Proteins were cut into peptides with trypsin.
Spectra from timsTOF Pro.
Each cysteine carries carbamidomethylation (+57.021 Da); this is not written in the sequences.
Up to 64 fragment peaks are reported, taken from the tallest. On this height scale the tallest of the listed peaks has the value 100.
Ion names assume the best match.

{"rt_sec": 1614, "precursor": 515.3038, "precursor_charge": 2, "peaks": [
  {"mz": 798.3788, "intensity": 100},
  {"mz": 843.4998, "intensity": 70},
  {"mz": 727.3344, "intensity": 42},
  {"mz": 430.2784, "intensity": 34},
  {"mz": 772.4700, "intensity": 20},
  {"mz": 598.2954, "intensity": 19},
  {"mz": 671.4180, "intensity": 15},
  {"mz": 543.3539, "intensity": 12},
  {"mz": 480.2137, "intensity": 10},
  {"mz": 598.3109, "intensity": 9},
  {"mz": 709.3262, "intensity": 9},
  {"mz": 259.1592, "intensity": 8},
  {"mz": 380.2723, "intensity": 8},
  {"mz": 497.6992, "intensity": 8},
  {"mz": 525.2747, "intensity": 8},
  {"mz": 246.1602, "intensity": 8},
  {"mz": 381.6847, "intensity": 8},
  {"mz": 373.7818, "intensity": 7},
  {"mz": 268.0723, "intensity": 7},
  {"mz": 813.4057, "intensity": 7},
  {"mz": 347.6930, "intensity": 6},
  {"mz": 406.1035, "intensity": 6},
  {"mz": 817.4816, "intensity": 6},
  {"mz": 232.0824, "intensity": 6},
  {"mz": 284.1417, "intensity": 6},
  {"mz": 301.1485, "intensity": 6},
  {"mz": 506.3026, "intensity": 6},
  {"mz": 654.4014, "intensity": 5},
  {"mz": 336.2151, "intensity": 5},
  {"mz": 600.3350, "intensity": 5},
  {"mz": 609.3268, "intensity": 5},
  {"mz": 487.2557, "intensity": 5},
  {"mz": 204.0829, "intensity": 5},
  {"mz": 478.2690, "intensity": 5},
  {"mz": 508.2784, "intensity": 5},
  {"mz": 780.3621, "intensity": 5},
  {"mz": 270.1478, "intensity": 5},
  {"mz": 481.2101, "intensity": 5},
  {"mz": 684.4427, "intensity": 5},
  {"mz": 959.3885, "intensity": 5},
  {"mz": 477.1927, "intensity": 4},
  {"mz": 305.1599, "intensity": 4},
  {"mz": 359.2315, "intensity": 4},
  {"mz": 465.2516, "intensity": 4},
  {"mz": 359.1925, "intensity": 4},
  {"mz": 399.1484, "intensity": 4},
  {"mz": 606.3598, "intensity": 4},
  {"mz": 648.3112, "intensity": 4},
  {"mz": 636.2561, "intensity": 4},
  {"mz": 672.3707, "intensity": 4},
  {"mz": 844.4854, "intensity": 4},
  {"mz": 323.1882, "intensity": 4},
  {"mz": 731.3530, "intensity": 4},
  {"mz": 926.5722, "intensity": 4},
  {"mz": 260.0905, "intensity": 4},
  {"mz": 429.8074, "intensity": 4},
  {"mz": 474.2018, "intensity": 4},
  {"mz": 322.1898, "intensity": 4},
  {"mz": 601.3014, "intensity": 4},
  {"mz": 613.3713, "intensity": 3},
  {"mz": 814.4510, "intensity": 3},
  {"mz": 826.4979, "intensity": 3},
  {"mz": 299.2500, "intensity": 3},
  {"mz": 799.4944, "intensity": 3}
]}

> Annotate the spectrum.
246.1602  y2 +AR
430.2784  y4 +AL
543.3539  y5 +L
671.4180  y6 +Q
336.2151  y6++
772.4700  y7 +T
843.4998  y8 +A
359.1925  b4
487.2557  b5 +Q
600.3350  b6 +L
654.4014  y6-NH3
506.3026  parent-H2O++
301.1485  int(ATQ)

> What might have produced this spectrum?
#1 SVATQLALAR (confident, 99%)

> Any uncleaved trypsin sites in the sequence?
None present.

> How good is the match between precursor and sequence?
The calculated value is m/z 515.3062, and the resulting error is -4.7 ppm.

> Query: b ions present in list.
b4, b5 and b6.